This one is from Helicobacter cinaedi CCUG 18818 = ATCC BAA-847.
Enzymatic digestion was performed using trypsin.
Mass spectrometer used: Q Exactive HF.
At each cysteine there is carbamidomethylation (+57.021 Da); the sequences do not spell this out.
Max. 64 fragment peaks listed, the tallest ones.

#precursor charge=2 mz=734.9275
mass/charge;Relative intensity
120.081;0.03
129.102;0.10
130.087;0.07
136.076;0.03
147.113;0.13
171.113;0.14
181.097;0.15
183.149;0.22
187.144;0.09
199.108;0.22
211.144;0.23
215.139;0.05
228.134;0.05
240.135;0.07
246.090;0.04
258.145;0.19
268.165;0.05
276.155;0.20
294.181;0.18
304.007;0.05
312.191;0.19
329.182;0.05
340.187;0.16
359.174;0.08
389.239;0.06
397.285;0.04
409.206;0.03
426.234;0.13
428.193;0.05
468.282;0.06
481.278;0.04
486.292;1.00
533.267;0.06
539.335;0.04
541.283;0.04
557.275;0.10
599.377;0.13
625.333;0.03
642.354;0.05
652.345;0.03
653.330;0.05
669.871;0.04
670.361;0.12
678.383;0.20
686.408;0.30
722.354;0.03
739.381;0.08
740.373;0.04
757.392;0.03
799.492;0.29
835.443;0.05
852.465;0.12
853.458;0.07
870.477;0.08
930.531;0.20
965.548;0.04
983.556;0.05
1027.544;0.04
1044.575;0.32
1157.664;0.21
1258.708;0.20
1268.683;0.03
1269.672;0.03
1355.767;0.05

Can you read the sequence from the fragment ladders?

A neutral mass of 1467.840 Da follows from the precursor at m/z 734.9275 with charge 2+.

Stepping through the y ions from the C-terminus, beginning from water plus a proton (19.018):
y1 147.113: +128.095 = K
y2 276.155: +129.042 = E
y3 389.239: +113.084 = L/I
y4 486.292: +97.053 = P
y5 599.377: +113.085 = L/I
y6 686.408: +87.031 = S
y7 799.492: +113.084 = L/I
y8 930.531: +131.039 = M
y9 1044.575: +114.044 = N
y10 1157.664: +113.089 = L/I
y11 1258.708: +101.044 = T
y12 1355.767: +97.059 = P
From the last y ion to the whole peptide (MH+): 113.08 = L/I

Take a proton (1.007) as the start and read the b series from the N-terminus:
b2 211.144: +210.137 = maybe L/I + P; order not shown
b3 312.191: +101.047 = T
b ion 670.361: +358.170 = a gap, not read here
b ion 870.477: +200.116 = maybe L/I + S, or T + V; order not shown
b ion 983.556: +113.079 = L/I

The assignment is IPTLNMLSLPLEK, and calculation gives its mass as 1467.837 Da. The steps do not tell L from I, so the letters chosen there are not shown by the ladders.

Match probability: 99%
Fragment assignments: 486.29 (y4) | 1044.58 (y9) | 686.41 (y6) | 799.49 (y7) | 211.14 (b2) | 199.11 (int PT) | 183.15 (a2) | 1157.66 (y10) | 930.53 (y8) | 1258.71 (y11) | 678.38 (y12²⁺) | 276.16 (y2) | 312.19 (b3) | 258.15 (y2-H2O) | 294.18 (b3-H2O) | 340.19 (int PLE) | 181.10 (int PT-H2O) | 171.11 (int PT-CO) | 426.23 (int PTLN) | 147.11 (y1) | 599.38 (y5) | 852.47 (b8-H2O) | 670.36 (b6) | 129.10 (y1-H2O) | 557.28 (int PTLNM) | 187.14 (int TL-CO) | 359.17 (int LNM) | 870.48 (b8) | 130.09 (y1-NH3) | 389.24 (y3) | 468.28 (y4-H2O) | 1355.77 (y12) | 983.56 (b9) | 653.33 (b6-NH3) | 215.14 (int TL) | 228.13 (int LN) | 329.18 (int TLN) | 965.55 (b9-H2O) | 669.87 (y12-NH3²⁺) | 1027.54 (y9-NH3) | 246.09 (int NM) | 652.35 (b6-H2O)